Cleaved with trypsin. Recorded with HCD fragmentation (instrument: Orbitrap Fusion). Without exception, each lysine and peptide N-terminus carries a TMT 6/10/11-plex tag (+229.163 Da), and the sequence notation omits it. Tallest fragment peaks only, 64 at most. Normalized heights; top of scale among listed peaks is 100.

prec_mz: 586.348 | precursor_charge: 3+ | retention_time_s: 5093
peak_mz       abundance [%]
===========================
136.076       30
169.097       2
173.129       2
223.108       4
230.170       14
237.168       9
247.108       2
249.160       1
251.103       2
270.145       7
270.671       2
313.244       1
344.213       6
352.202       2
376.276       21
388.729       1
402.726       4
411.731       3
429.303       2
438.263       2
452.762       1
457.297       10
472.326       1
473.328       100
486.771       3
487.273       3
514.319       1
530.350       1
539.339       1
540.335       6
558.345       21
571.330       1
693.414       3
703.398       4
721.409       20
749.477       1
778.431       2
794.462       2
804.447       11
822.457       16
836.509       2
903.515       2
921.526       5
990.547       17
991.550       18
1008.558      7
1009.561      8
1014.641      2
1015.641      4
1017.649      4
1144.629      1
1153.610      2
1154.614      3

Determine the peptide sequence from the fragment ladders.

Neutral precursor mass: 1756.022 Da, from m/z 586.348 at charge 3+.

y ladder, starting at 19.018 for water plus a proton, read from the C-terminus:
y1 376.276: +357.258 = K(+229.16)
y2 473.328: +97.052 = P
y4 749.477: +276.149 = possibly L/I + Y
y5 836.509: +87.032 = S
Subtracting the last y ion from MH+: 920.52 = an unread stretch

The b-ion series, read from the N-terminus, with a start of 1.007 (one proton):
b1 344.213: +343.206 = N with the terminal +229.16
b2 457.297: +113.084 = L/I
b3 558.345: +101.048 = T
b4 721.409: +163.064 = Y
b5 822.457: +101.048 = T
b6 921.526: +99.069 = V
b7 1008.558: +87.032 = S

That gives NLTYTVS[gap 276.149]PK; these steps do not settle the rest. Read L as L or I.

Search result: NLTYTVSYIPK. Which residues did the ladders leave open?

- YI: calculated 276.147, observed 276.149
The whole peptide comes to 1756.018 Da, against 1756.022 measured.

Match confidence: confident, 99%
Peak identities:
* 473.328 = y2
* 136.076 = Y immonium
* 376.276 = y1
* 558.345 = b3
* 721.409 = b4
* 991.550 = b7-H2O+i
* 990.547 = b7-H2O
* 822.457 = b5
* 230.170 = tag ion
* 804.447 = b5-H2O
* 457.297 = b2
* 237.168 = y2²⁺
* 1009.561 = b7+i
* 1008.558 = b7
* 540.335 = b3-H2O
* 344.213 = b1
* 921.526 = b6
* 223.108 = internal SY-CO
* 703.398 = b4-H2O
* 693.414 = a4
* 429.303 = a2
* 836.509 = y5
* 903.515 = b6-H2O
* 251.103 = internal SY
* 1153.610 = b8-H2O
* 794.462 = a5
* 749.477 = y4
* 530.350 = a3